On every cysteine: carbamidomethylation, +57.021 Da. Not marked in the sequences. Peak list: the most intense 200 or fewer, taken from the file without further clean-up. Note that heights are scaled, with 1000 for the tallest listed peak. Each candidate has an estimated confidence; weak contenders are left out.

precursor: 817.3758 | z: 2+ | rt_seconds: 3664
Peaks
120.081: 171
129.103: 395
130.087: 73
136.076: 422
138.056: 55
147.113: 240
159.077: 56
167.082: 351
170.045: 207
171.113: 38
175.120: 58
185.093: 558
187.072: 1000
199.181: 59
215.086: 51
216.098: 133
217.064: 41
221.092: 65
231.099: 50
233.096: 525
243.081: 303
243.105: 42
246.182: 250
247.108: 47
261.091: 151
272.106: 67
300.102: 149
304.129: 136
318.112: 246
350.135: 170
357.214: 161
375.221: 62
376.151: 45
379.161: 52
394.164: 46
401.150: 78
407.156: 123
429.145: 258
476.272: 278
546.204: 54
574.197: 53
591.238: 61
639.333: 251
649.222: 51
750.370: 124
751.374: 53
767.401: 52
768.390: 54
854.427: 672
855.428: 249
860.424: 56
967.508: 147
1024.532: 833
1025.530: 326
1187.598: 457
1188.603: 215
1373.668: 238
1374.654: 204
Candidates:
1. EMGEYGLSQYTEVK (prob. 99%)
Calculated mass: 1632.7341 Da
Mass error: +1.8 ppm
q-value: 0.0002
Taxon: Dreissena polymorpha
Measured neutral mass: 1632.737 Da
Order not fixed by the main ion series: E1-M2
Fragment assignments:
147.11  y1
246.18  y2
375.22  y3
476.27  y4
639.33  y5
767.40  y6
854.43  y7
967.51  y8
1024.53  y9
1187.60  y10
1373.67  y12
261.09  b2
318.11  b3
129.10  y1-H2O
130.09  y1-NH3
357.21  y3-H2O
750.37  y6-NH3
243.08  b2-H2O
300.10  b3-H2O
429.15  b4-H2O
649.22  b6-H2O
233.10  a2
159.08  internal-GE-CO
171.11  internal-GL
187.07  internal-GE
216.10  internal-SQ
221.09  internal-YG
231.10  internal-TE
350.14  internal-GEY
376.15  internal-YTE-H2O
379.16  internal-SQY
394.16  internal-YTE
407.16  internal-GEYG
136.08  imm. Y
751.37  y6-NH3 13C
855.43  y7 13C
1025.53  y9 13C
1188.60  y10 13C

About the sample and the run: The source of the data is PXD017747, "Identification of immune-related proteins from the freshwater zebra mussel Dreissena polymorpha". In terms of species, the sample is from Dreissena polymorpha. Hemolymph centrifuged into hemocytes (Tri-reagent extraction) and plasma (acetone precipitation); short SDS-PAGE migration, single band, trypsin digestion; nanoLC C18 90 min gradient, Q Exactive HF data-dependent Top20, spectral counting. The sample was digested using trypsin. Data were collected on Q Exactive HF.